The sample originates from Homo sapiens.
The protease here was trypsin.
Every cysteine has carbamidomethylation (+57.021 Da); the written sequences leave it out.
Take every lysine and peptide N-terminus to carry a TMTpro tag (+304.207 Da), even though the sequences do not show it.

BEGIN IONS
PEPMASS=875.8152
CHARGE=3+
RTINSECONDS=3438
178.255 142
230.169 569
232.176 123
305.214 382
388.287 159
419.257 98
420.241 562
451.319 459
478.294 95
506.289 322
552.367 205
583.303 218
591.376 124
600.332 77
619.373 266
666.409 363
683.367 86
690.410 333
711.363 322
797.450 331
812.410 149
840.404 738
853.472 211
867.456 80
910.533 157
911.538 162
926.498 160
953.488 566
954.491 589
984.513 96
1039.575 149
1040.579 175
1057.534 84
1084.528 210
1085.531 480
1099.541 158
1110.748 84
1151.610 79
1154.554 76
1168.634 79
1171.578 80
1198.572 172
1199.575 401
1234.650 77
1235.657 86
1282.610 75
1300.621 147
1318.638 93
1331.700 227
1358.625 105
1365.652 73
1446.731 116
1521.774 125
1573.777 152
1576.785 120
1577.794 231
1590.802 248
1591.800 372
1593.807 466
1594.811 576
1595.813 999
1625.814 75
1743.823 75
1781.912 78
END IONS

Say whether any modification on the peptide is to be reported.
None to report.

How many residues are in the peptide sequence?
The peptide has 15 residues.

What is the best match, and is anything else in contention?
NSIAYMDEETGNLKK
Conf.: 99%

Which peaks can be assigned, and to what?
y1 at 451.32 | cleaved tag at 305.21 | b4 at 690.41 | b2 at 506.29 | b3 at 619.37 | b5 at 853.47 | b7 at 1099.54 | a3 at 591.38 | b1 at 419.26 | b6 at 984.51 | a2 at 478.29 | y4 at 1110.75
Likely co-fragmented peptide: DYQELMNTK/2 at m/z 875.47, with y2 at 552.37 | b2 at 583.30 | y3 at 666.41 | b3 at 711.36 | y4 at 797.45 | b4 at 840.40 | y5 at 910.53 | b5 at 953.49 | y6 at 1039.58 | b6 at 1084.53 | b7 at 1198.57